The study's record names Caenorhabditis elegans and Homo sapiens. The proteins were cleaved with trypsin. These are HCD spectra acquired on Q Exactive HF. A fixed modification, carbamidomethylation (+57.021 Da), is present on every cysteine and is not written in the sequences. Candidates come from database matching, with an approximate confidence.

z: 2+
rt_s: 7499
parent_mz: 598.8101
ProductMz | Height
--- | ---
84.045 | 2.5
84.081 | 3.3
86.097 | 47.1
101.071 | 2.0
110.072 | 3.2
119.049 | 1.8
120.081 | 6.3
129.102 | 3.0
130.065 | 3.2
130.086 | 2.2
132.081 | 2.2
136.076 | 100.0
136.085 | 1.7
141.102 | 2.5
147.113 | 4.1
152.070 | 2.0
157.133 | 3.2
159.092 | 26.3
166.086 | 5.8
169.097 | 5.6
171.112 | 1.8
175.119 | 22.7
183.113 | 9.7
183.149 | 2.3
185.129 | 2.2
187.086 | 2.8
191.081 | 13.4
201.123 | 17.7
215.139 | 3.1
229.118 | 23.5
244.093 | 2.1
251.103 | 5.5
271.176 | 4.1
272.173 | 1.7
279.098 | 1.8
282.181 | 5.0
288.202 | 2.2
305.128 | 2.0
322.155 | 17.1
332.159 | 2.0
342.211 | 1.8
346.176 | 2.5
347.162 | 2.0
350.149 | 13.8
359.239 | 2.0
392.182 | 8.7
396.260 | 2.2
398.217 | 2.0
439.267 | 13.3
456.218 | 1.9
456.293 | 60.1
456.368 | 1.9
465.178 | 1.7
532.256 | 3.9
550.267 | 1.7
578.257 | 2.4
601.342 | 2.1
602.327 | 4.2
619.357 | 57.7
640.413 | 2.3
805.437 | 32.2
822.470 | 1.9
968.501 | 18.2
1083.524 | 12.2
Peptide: LDYWYPAIR
Confidence in the match: 0.99
Modified residues: none; Chemical formula: C59H81N13O14; Precursor error: +2.5 ppm; Cleavages seen: 8 of 8; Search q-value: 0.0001; Protein match: Cytochrome c oxidase subunit 4 (cox-4, Q9U329); Residues: 50-58; Protein's organism: Caenorhabditis elegans; Measured neutral mass: 1195.606 Da; Order taken from the database: none
Matched peaks: [(136.076, "immonium Y"), (456.293, "y4+"), (619.357, "y5+"), (86.097, "immonium L/I"), (805.437, "y6+"), (159.092, "immonium W"), (229.118, "b2+"), (175.119, "y1+"), (968.501, "y7+"), (201.123, "a2+"), (322.155, "int. YW-CO"), (350.149, "int. YW"), (439.267, "y4-NH3+"), (1083.524, "y8+"), (392.182, "b3+"), (169.097, "int. PA"), (251.103, "int. DY-CO"), (282.181, "int. PAI"), (602.327, "y5-NH3+"), (271.176, "y2-NH3+"), (157.133, "int. AI-CO"), (141.102, "int. PA-CO"), (578.257, "b4+"), (288.202, "y2+"), (185.129, "int. AI"), (359.239, "y3+"), (332.159, "int. YPA"), (279.098, "int. DY"), (342.211, "y3-NH3+"), (550.267, "a4+"), (465.178, "int. DYW")]